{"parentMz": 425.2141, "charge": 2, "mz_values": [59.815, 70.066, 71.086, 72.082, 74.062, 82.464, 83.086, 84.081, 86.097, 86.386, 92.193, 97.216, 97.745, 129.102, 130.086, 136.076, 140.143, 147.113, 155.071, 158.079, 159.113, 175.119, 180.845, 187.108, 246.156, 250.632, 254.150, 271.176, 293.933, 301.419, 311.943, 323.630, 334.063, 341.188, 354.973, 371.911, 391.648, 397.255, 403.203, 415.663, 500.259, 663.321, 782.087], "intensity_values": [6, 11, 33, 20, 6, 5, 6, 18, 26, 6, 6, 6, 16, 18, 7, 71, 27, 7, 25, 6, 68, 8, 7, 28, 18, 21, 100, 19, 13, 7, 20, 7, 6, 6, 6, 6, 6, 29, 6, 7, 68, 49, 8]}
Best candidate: SVYPNNR, 90%
Elemental formula: C36H56N12O12
Error: -0.5 ppm
Share of listed intensity explained: 42%
Bond coverage: 4 of 6
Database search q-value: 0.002
Measured neutral mass: 848.414 Da
Peptide ends: one end was not made by the enzyme
Residues the ladder does not order: S1-V2
Matched peaks: 70.066 is immonium P, 72.082 is immonium V, 136.076 is immonium Y, 159.113 is a(2)+, 175.119 is y(1)+, 187.108 is b(2)+, 250.632 is y(4)++, 403.203 is y(3)+, 500.259 is y(4)+, 663.321 is y(5)+

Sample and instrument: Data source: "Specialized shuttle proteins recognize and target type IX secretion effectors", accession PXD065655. Sample species: Flavobacterium johnsoniae. Sample details: strain: CJ1827 (streptomycin-resistant derivative of ATCC 17061); material: cell lysate; medium: Casitone Yeast Extract (CYE); extract: anti-GFP co-immunoprecipitation after DSSO cross-linking. The peptides come from proteins digested with trypsin. The experiment used Q Exactive Plus as its mass spectrometer. Fragments with a clear isotope pattern were recalculated as singly charged ions.